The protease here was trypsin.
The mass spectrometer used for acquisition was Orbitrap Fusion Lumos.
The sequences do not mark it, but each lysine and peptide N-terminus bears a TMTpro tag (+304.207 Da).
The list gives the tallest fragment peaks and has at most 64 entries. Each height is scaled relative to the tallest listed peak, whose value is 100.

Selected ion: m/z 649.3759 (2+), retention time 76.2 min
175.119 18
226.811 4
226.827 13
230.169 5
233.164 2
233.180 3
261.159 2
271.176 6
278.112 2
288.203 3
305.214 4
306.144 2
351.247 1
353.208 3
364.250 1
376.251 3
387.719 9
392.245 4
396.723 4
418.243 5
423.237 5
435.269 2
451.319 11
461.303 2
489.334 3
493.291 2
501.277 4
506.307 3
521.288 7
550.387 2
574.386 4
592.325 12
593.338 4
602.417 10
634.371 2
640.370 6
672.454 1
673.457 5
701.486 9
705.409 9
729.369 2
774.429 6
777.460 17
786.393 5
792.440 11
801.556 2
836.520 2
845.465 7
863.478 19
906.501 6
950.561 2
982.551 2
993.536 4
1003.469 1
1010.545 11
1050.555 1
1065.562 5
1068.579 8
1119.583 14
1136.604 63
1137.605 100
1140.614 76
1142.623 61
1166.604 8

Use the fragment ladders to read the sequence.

Precursor at m/z 649.3759 and 2+, hence neutral mass 1296.737 Da.

The y ions, taken from the C-terminus, build up from water plus a proton (19.018):
y1 175.119: +156.101 = R
y2 288.203: +113.084 = L/I
y3 435.269: +147.066 = F
y4 506.307: +71.038 = A
y5 593.338: +87.031 = S
y7 777.460: +184.122 = possibly A + L/I
y8 906.501: +129.041 = E
Beyond the last y ion, up to the whole peptide (MH+): 391.24 = S with the terminal +304.21

b series read N-terminus first; origin at a proton (1.007):
b1 392.245: +391.238 = S with the terminal +304.21
b2 521.288: +129.043 = E
b3 592.325: +71.037 = A
b4 705.409: +113.084 = L/I
b5 792.440: +87.031 = S
b6 863.478: +71.038 = A
b7 1010.545: +147.067 = F
From the last b ion up to MH+ less water: 269.19 = possibly L/I + R

This spectrum was matched to SEALSAFLR, which has a computed mass of 1296.736 Da. Caveat: nothing in these steps tells L from I.

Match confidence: 0.99
Identified fragments: {"y1": 175.119, "y2-NH3": 271.176, "y2": 288.203, "tag ion": 305.214, "int. SAF": 306.144, "a1": 364.250, "b1": 392.245, "y3-NH3": 418.243, "y3": 435.269, "a2": 493.291, "y4": 506.307, "b2": 521.288, "b3": 592.325, "y5": 593.338, "prec-H2O++": 640.370, "b4": 705.409, "b5-H2O": 774.429, "y7": 777.460, "b5": 792.440, "b6-H2O": 845.465, "b6": 863.478, "y8": 906.501, "a7": 982.551, "b7": 1010.545}